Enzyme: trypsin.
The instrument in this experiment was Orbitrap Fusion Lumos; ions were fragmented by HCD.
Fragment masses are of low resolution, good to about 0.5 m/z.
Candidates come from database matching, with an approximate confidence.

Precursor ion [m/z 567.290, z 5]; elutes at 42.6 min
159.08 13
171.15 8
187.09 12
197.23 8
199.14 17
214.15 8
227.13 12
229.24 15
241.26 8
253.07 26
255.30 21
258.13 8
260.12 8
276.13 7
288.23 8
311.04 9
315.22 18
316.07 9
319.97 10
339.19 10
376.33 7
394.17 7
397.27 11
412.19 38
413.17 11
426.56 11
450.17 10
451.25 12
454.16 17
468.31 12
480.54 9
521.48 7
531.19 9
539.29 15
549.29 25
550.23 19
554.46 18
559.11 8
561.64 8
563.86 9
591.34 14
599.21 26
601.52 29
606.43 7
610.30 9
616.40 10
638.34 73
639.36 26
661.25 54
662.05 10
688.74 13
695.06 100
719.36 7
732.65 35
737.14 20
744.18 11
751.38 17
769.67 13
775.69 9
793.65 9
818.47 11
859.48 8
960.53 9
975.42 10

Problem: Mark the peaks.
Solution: y17³⁺ 695.06; b6 638.34; y16³⁺ 661.25; b4 412.19; y18³⁺ 732.65; b6 iso1 639.36; y15³⁺ or y5-NH3 599.21; b5²⁺ 255.30; y9²⁺ or b10-H2O²⁺ 554.46; b7 751.38; W immonium 159.08; b4 iso1 413.17; b6²⁺ 319.97; y5 616.40; b3 311.04; y8 960.53; y7 859.48; b2 214.15; y2-H2O 258.13; b2-NH3 197.23; b7²⁺ 376.33; b4-H2O 394.17; y2 276.13

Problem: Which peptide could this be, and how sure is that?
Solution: {"GRPTPEITWSREEGEFTDKVQIEK": "confident"}

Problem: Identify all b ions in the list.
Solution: b2, b3, b4, b5, b6 and b7.